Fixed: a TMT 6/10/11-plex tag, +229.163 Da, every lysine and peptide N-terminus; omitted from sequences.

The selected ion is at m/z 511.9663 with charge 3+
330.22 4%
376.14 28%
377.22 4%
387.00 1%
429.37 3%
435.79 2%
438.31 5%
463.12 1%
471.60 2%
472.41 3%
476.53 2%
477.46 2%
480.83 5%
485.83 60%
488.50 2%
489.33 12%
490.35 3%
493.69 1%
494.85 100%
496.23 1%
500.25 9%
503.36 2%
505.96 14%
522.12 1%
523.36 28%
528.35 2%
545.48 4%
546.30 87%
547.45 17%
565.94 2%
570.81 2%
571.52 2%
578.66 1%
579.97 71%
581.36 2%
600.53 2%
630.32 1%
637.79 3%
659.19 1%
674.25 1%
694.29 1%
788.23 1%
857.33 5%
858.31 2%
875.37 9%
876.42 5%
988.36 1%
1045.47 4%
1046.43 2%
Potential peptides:
1) TDLDNSIGIK - very strong, 99%
Calculated mass: 1532.8816 Da
Matched intensity: 88%
Cleavages seen: 5 of 9
Protein: ESF1 homolog (ESF1, Q9H501)
Protein's organism: Homo sapiens
Observed mass: 1532.877 Da
Peaks accounted for: {"y1": 376.14, "y2": 489.33, "y3": 546.30, "y4(2+)": 330.22, "y7(2+)": 488.50, "b6": 875.37, "b6(2+)": 438.31, "b7(2+)": 494.85, "b8": 1045.47, "b8(2+)": 523.36, "b9(2+)": 579.97, "b6-18": 857.33, "b7-18(2+)": 485.83, "b9-18(2+)": 570.81, "p-18(3+)": 505.96, "y1 13C": 377.22, "y2 13C": 490.35, "y3 13C": 547.45, "b6 13C": 876.42, "b8 13C": 1046.43}

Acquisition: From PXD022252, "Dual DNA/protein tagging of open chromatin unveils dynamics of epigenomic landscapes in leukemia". The sample was sourced from Homo sapiens. Proteins were proteolysed with trypsin. Which instrument and fragmentation? LTQ Orbitrap and CID. MS2 resolution: low (0.5 m/z tolerance).